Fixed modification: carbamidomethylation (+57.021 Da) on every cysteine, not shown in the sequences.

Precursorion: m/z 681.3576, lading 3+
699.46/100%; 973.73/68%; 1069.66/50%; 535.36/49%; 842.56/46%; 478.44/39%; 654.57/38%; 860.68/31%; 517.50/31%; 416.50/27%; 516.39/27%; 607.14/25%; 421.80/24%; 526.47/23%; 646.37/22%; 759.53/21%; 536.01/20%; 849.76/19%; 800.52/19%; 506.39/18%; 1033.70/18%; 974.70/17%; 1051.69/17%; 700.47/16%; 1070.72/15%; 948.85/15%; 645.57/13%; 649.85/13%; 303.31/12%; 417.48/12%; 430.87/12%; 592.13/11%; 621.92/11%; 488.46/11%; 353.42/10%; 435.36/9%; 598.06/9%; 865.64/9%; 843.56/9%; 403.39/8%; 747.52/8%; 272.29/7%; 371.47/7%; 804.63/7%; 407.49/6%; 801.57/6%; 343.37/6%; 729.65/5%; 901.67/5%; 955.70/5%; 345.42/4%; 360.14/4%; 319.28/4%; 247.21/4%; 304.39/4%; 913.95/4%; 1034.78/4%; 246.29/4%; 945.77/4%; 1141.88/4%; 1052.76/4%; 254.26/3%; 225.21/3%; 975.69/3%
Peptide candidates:
* RSSSDLITLPATTPPCPTK	very strong, 99%
Calculated monoisotopic mass: 2041.0514 Da | Precursor mass error: -0.2 ppm | Matched intensity: 59% | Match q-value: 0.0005
Peak assignments: y3 +PTK at 345.42, y6 +PPC at 699.46, y7 +T at 800.52, y8 +T at 901.67, y10 +PA at 1069.66, y10++ at 535.36, y11++ +L at 592.13, b6 at 646.37, b7 +I at 759.53, b8 +T at 860.68, b8++ at 430.87, b9 +L at 973.73, b10++ +P at 536.01, b11 +A at 1141.88, b12++ +T at 621.92, b16++ at 849.76, b18++ +PT at 948.85, y10-H2O at 1051.69, y10-H2O++ at 526.47, b5-NH3 at 516.39, b8-H2O at 842.56, a3 at 303.31, y6 13C at 700.47, y7 13C at 801.57, b9 13C at 974.70, y10-H2O 13C at 1052.76

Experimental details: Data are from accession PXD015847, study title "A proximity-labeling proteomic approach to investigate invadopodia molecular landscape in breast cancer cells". The sample was taken from Homo sapiens. BioID proximity biotinylation was used to map the in-cell neighbours of the invadopodia protein Tks5 in MDA-MB-231 breast cancer cells seeded on gelatin. Biotinylated proteins captured from cells expressing full-length Tks5-BirA*, PX-domain-deleted Tks5-BirA* (short form, not localized to invadopodia) or BirA* alone were compared by label-free quantification, with biological duplicates each injected three times. Conditions of this sample: strain: MDA-MB-231; material: cells; extract: avidin pulldown of biotinylated proteins. Protease: trypsin. For these measurements the instrument was LTQ Orbitrap Velos. MS2 resolution: low (0.5 m/z tolerance).